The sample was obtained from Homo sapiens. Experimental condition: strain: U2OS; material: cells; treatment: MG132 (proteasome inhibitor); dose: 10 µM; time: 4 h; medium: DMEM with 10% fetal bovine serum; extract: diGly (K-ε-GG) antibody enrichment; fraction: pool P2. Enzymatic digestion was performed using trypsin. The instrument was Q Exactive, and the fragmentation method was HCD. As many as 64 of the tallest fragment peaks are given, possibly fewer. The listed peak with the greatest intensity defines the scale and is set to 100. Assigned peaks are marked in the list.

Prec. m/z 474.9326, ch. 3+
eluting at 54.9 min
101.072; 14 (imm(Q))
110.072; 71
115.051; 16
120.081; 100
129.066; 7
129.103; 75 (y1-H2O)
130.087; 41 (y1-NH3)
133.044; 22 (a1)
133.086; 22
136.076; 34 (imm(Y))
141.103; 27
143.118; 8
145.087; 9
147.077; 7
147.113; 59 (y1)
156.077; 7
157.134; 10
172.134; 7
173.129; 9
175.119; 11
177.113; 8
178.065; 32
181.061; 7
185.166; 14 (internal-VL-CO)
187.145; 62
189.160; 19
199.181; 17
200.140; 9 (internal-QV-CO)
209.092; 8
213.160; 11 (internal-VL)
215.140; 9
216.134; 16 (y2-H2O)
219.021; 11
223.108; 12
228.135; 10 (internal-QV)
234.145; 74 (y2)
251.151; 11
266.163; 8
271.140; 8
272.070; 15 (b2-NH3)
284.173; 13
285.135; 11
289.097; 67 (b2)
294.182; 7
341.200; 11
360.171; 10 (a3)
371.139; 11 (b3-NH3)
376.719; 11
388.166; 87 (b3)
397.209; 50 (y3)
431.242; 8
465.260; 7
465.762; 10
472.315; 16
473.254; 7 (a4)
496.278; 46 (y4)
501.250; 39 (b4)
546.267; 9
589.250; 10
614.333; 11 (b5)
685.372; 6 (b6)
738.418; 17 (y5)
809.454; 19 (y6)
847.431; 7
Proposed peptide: C[Carbamidomethyl]QVLLAK[GG]VYSK (99%)
Mods: carbamidomethylation on C1 and a diglycine remnant of ubiquitin on K7
Calculated monoisotopic mass: 1421.7701 Da
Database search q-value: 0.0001
From protein: Tetratricopeptide repeat protein 21B (TTC21B, Q7Z4L5)
Species: Homo sapiens